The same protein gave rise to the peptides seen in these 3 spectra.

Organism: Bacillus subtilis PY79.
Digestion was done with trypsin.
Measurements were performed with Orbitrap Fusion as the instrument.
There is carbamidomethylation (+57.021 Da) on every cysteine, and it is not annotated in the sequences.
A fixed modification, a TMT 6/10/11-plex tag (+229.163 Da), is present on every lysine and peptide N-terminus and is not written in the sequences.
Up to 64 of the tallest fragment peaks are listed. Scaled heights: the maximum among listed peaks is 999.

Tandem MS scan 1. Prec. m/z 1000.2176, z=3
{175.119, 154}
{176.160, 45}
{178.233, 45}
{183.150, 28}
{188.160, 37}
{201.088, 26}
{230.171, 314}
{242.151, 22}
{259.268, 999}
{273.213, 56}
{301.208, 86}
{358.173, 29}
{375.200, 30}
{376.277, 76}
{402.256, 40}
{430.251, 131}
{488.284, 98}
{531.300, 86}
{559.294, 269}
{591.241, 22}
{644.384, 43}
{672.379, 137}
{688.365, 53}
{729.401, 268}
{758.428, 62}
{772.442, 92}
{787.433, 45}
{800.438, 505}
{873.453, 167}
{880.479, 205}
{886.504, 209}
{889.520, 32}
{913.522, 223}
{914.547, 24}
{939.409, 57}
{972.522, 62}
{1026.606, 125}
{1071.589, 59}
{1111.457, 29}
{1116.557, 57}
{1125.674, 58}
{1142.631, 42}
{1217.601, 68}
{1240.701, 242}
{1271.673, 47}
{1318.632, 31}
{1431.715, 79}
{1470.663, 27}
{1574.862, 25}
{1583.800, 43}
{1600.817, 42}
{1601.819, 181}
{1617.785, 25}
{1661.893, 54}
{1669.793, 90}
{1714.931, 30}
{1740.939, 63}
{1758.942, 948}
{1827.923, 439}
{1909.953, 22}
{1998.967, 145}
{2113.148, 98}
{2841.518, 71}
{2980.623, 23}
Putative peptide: AEELGAIIVDPSKTDDVVAEIAER
Estimated confidence: confident, 99%
Annotated peaks:
{175.119, 154} "y1"
{176.160, 45} "n/a"
{178.233, 45} "n/a"
{183.150, 28} "n/a"
{188.160, 37} "n/a"
{201.088, 26} "int AE"
{230.171, 314} "intact tag"
{242.151, 22} "int LGA"
{259.268, 999} "n/a"
{273.213, 56} "a1"
{301.208, 86} "b1"
{358.173, 29} "y3-NH3"
{375.200, 30} "y3"
{376.277, 76} "n/a"
{402.256, 40} "a2"
{430.251, 131} "b2"
{488.284, 98} "y4"
{531.300, 86} "a3"
{559.294, 269} "b3"
{591.241, 22} "n/a"
{644.384, 43} "a4"
{672.379, 137} "b4"
{688.365, 53} "y6"
{729.401, 268} "b5"
{758.428, 62} "int PSKTD"
{772.442, 92} "a6"
{787.433, 45} "y7"
{800.438, 505} "b6"
{873.453, 167} "int PSKTDD"
{880.479, 205} "n/a"
{886.504, 209} "y8"
{889.520, 32} "n/a"
{913.522, 223} "b7"
{914.547, 24} "n/a"
{939.409, 57} "n/a"
{972.522, 62} "n/a"
{1026.606, 125} "b8"
{1071.589, 59} "n/a"
{1111.457, 29} "n/a"
{1116.557, 57} "y10"
{1125.674, 58} "b9"
{1142.631, 42} "n/a"
{1217.601, 68} "y11"
{1240.701, 242} "b10"
{1271.673, 47} "n/a"
{1318.632, 31} "n/a"
{1431.715, 79} "n/a"
{1470.663, 27} "n/a"
{1574.862, 25} "y12"
{1583.800, 43} "n/a"
{1600.817, 42} "n/a"
{1601.819, 181} "n/a"
{1617.785, 25} "n/a"
{1661.893, 54} "y13"
{1669.793, 90} "n/a"
{1714.931, 30} "n/a"
{1740.939, 63} "y14-H2O"
{1758.942, 948} "y14"
{1827.923, 439} "n/a"
{1909.953, 22} "n/a"
{1998.967, 145} "n/a"
{2113.148, 98} "b16"
{2841.518, 71} "n/a"
{2980.623, 23} "n/a"

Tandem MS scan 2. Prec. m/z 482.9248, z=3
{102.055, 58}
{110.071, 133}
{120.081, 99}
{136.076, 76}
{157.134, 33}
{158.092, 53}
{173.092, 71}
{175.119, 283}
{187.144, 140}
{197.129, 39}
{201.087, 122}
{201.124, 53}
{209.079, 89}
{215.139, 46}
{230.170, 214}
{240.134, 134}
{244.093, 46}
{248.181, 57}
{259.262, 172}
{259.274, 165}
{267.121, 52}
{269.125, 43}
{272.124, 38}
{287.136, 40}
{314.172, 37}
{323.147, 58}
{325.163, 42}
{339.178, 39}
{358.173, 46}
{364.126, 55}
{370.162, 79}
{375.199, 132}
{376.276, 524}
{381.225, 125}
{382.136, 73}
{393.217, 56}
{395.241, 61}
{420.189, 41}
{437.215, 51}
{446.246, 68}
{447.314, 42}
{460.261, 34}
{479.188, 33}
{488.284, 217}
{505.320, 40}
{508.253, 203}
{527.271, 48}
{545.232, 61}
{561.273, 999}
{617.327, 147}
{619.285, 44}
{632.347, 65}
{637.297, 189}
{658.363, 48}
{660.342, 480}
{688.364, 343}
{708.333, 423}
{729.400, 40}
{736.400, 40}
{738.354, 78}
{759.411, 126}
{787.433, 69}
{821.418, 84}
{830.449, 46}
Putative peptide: TDDVVAEIAER
Estimated confidence: confident, 99%
Annotated peaks:
{102.055, 58} "immonium E"
{110.071, 133} "n/a"
{120.081, 99} "n/a"
{136.076, 76} "n/a"
{157.134, 33} "n/a"
{158.092, 53} "y1-NH3"
{173.092, 71} "n/a"
{175.119, 283} "y1"
{187.144, 140} "n/a"
{197.129, 39} "n/a"
{201.087, 122} "n/a"
{201.124, 53} "n/a"
{209.079, 89} "n/a"
{215.139, 46} "n/a"
{230.170, 214} "intact tag"
{240.134, 134} "n/a"
{244.093, 46} "n/a"
{248.181, 57} "n/a"
{259.262, 172} "n/a"
{259.274, 165} "n/a"
{267.121, 52} "n/a"
{269.125, 43} "n/a"
{272.124, 38} "n/a"
{287.136, 40} "y2-NH3"
{314.172, 37} "int DVV"
{323.147, 58} "n/a"
{325.163, 42} "n/a"
{339.178, 39} "n/a"
{358.173, 46} "y3-NH3"
{364.126, 55} "n/a"
{370.162, 79} "n/a"
{375.199, 132} "y3"
{376.276, 524} "n/a"
{381.225, 125} "n/a"
{382.136, 73} "n/a"
{393.217, 56} "n/a"
{395.241, 61} "n/a"
{420.189, 41} "n/a"
{437.215, 51} "n/a"
{446.246, 68} "b2"
{447.314, 42} "n/a"
{460.261, 34} "n/a"
{479.188, 33} "n/a"
{488.284, 217} "y4"
{505.320, 40} "n/a"
{508.253, 203} "n/a"
{527.271, 48} "n/a"
{545.232, 61} "n/a"
{561.273, 999} "b3"
{617.327, 147} "y5"
{619.285, 44} "n/a"
{632.347, 65} "a4"
{637.297, 189} "n/a"
{658.363, 48} "n/a"
{660.342, 480} "b4"
{688.364, 343} "y6"
{708.333, 423} "n/a"
{729.400, 40} "n/a"
{736.400, 40} "n/a"
{738.354, 78} "n/a"
{759.411, 126} "b5"
{787.433, 69} "y7"
{821.418, 84} "n/a"
{830.449, 46} "b6"

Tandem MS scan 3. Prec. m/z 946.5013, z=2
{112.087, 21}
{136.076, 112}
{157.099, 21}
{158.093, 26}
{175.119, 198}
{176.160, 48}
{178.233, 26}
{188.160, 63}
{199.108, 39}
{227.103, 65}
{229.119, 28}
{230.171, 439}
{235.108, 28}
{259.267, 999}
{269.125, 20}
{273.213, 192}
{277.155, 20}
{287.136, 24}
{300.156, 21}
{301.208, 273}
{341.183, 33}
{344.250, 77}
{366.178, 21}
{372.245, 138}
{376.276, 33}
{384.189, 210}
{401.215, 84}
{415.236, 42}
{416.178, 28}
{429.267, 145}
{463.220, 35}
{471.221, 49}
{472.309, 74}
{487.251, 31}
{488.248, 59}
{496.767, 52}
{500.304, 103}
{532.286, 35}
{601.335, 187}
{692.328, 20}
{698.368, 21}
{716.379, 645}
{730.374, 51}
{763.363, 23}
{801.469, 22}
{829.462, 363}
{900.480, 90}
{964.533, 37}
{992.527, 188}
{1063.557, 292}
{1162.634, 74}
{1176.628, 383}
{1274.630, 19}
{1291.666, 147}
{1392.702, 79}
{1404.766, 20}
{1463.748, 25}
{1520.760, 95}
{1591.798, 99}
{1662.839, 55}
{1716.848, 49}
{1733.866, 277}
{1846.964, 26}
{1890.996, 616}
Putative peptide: AAGATDIYAVELSPER
Estimated confidence: confident, 99%
Annotated peaks:
{112.087, 21} "immonium R-NH3"
{136.076, 112} "immonium Y"
{157.099, 21} "n/a"
{158.093, 26} "y1-NH3"
{175.119, 198} "y1"
{176.160, 48} "n/a"
{178.233, 26} "n/a"
{188.160, 63} "n/a"
{199.108, 39} "int PE-CO"
{227.103, 65} "int PE"
{229.119, 28} "int DI"
{230.171, 439} "intact tag"
{235.108, 28} "int YA"
{259.267, 999} "n/a"
{269.125, 20} "n/a"
{273.213, 192} "a1"
{277.155, 20} "int IY"
{287.136, 24} "y2-NH3"
{300.156, 21} "int AVE"
{301.208, 273} "b1"
{341.183, 33} "n/a"
{344.250, 77} "a2"
{366.178, 21} "n/a"
{372.245, 138} "b2"
{376.276, 33} "n/a"
{384.189, 210} "y3-NH3"
{401.215, 84} "y3"
{415.236, 42} "n/a"
{416.178, 28} "n/a"
{429.267, 145} "b3"
{463.220, 35} "int DIYA"
{471.221, 49} "y4-NH3"
{472.309, 74} "a4"
{487.251, 31} "n/a"
{488.248, 59} "y4"
{496.767, 52} "n/a"
{500.304, 103} "b4"
{532.286, 35} "n/a"
{601.335, 187} "y5"
{692.328, 20} "n/a"
{698.368, 21} "b6-H2O"
{716.379, 645} "b6"
{730.374, 51} "y6"
{763.363, 23} "n/a"
{801.469, 22} "a7"
{829.462, 363} "b7"
{900.480, 90} "y8"
{964.533, 37} "a8"
{992.527, 188} "b8"
{1063.557, 292} "b9"
{1162.634, 74} "b10"
{1176.628, 383} "y10"
{1274.630, 19} "y11-NH3"
{1291.666, 147} "b11"
{1392.702, 79} "y12"
{1404.766, 20} "b12"
{1463.748, 25} "y13"
{1520.760, 95} "y14"
{1591.798, 99} "y15"
{1662.839, 55} "n/a"
{1716.848, 49} "n/a"
{1733.866, 277} "n/a"
{1846.964, 26} "n/a"
{1890.996, 616} "n/a"

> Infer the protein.
(R,R)-butanediol dehydrogenase (bdhA, O34788).

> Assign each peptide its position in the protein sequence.
AAGATDIYAVELSPER (190-205), AEELGAIIVDPSKTDDVVAEIAER (209-232), TDDVVAEIAER (222-232).

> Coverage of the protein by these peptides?
The protein has 346 residues and they cover 40 of them (12%).